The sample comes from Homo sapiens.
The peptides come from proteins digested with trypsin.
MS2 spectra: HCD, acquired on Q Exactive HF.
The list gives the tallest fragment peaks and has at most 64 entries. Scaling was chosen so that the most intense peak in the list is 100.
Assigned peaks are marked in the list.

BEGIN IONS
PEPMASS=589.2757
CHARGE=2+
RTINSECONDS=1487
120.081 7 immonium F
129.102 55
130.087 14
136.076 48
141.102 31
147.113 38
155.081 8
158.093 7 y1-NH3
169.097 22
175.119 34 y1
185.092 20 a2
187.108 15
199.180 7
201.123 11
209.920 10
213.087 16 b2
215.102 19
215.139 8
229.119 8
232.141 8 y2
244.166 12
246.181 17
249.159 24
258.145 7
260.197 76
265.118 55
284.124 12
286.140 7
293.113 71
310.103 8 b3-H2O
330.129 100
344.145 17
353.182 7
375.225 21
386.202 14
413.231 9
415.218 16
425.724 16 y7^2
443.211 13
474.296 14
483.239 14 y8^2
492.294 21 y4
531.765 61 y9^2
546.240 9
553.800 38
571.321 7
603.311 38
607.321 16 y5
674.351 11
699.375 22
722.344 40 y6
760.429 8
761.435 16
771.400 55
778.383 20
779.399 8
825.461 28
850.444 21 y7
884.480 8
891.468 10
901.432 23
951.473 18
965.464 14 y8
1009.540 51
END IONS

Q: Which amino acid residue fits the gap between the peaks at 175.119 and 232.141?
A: Spacing 57.022 -> glycine (G), residue mass 57.021.

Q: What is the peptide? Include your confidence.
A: DPDKDDFLGR - probable

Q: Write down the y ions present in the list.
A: y1, y2, y4, y5, y6, y7, y8 and y9.

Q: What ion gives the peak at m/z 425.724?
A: m/z 425.724 is labelled y7^2, which refers to the last 7 residues (KDDFLGR), charge 2+.

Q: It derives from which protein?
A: Extended synaptotagmin-1 (ESYT1, Q9BSJ8), residues 406 to 415.